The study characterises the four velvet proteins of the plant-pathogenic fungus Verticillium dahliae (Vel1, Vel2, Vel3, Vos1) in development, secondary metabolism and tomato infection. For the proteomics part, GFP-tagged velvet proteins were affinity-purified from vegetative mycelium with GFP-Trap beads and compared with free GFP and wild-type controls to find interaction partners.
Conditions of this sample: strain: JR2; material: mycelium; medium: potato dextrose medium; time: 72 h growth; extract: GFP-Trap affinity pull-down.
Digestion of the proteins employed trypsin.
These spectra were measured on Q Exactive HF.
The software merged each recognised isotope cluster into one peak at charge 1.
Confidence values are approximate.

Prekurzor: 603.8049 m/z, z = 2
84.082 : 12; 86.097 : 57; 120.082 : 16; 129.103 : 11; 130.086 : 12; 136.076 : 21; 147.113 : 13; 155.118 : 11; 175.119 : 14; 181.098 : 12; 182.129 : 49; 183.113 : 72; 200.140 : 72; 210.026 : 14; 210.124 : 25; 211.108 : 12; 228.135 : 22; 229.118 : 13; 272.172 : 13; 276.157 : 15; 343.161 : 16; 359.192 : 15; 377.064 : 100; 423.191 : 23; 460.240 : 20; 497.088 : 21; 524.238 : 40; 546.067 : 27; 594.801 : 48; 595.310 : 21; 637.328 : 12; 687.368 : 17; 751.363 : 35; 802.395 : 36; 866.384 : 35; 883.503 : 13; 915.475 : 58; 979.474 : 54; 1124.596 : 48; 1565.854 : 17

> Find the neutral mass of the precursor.
The calculation (m/z − 1.00728) × 2 returns 1205.595 Da.

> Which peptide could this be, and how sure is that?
{"QVLDNLTM(+15.99)EK": 0.99}

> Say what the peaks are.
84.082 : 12 [imm(K-NH3)]; 86.097 : 57 [imm(L/I)]; 120.082 : 16 [unassigned]; 129.103 : 11 [y(1)-H2O]; 130.086 : 12 [y(1)-NH3]; 136.076 : 21 [unassigned]; 147.113 : 13 [y(1)]; 155.118 : 11 [unassigned]; 175.119 : 14 [unassigned]; 181.098 : 12 [unassigned]; 182.129 : 49 [unassigned]; 183.113 : 72 [unassigned]; 200.140 : 72 [a(2)]; 210.026 : 14 [unassigned]; 210.124 : 25 [b(2)-H2O]; 211.108 : 12 [b(2)-NH3]; 228.135 : 22 [b(2)]; 229.118 : 13 [LD internal]; 272.172 : 13 [unassigned]; 276.157 : 15 [y(2)]; 343.161 : 16 [LDN internal]; 359.192 : 15 [y(3)-CH4SO]; 377.064 : 100 [unassigned]; 423.191 : 23 [y(3)]; 460.240 : 20 [y(4)-CH4SO]; 497.088 : 21 [unassigned]; 524.238 : 40 [y(4)]; 546.067 : 27 [unassigned]; 594.801 : 48 [parent-H2O²⁺]; 595.310 : 21 [unassigned]; 637.328 : 12 [y(5)]; 687.368 : 17 [y(6)-CH4SO]; 751.363 : 35 [y(6)]; 802.395 : 36 [y(7)-CH4SO]; 866.384 : 35 [y(7)]; 883.503 : 13 [unassigned]; 915.475 : 58 [y(8)-CH4SO]; 979.474 : 54 [y(8)]; 1124.596 : 48 [unassigned]; 1565.854 : 17 [unassigned]

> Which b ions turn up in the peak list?
b2.

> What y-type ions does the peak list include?
y1, y2, y3, y4, y5, y6, y7 and y8.

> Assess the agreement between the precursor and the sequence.
The error is -0.8 ppm, given a calculated m/z of 603.8054.